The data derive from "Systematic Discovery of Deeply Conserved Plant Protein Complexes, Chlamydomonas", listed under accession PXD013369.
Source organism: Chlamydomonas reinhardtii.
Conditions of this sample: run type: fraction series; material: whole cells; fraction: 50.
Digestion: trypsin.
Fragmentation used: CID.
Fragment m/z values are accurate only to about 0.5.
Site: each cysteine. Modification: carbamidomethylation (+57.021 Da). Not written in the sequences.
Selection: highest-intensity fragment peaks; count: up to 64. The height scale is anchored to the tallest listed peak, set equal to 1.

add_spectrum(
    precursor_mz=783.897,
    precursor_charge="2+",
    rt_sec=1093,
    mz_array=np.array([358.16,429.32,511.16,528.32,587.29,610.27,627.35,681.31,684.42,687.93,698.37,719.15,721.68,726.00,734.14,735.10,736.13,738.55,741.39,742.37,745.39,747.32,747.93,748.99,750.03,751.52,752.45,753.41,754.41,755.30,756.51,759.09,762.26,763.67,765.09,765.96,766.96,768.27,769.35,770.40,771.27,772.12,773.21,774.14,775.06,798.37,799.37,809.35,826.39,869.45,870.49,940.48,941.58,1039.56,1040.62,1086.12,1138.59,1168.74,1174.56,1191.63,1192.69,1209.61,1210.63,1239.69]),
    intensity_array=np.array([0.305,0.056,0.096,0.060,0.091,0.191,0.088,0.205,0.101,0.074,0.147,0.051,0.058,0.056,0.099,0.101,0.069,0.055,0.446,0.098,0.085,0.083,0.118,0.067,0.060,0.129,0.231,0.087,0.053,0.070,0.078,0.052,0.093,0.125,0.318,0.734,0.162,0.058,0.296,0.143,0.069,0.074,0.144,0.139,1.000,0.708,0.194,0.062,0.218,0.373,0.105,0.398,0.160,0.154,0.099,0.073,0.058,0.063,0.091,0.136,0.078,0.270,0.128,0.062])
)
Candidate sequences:
1) QAQAEVAAGPGGTAPGGK | confident, 99%
Molecular formula: C65H107N21O24 | Share of listed intensity explained: 66% | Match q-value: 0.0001 | Order not shown by the fragments: Q1-A2, P10-G11, G12-T13, P15-K18
What each peak is: {"y4+": 358.16, "y5+": 429.32, "b5-NH3+": 511.16, "b5+": 528.32, "y7+": 587.29, "b6-NH3+": 610.27, "b6+": 627.35, "b7-NH3+": 681.31, "y16++": 684.42, "b7+": 698.37, "y9+": 741.39, "y9+ isotope": 742.37, "b8-NH3+": 752.45, "b8-NH3+ isotope": 753.41, "b8+": 769.35, "b8+ isotope": 770.40, "prec-H2O++": 775.06, "y10+": 798.37, "y10+ isotope": 799.37, "b9-NH3+": 809.35, "b9+": 826.39, "y11+": 869.45, "y11+ isotope": 870.49, "y12+": 940.48, "y12+ isotope": 941.58, "y13+": 1039.56, "y13+ isotope": 1040.62, "b13+": 1138.59, "y14+": 1168.74, "b14-H2O+": 1191.63, "b14+": 1209.61, "b14+ isotope": 1210.63, "y15+": 1239.69}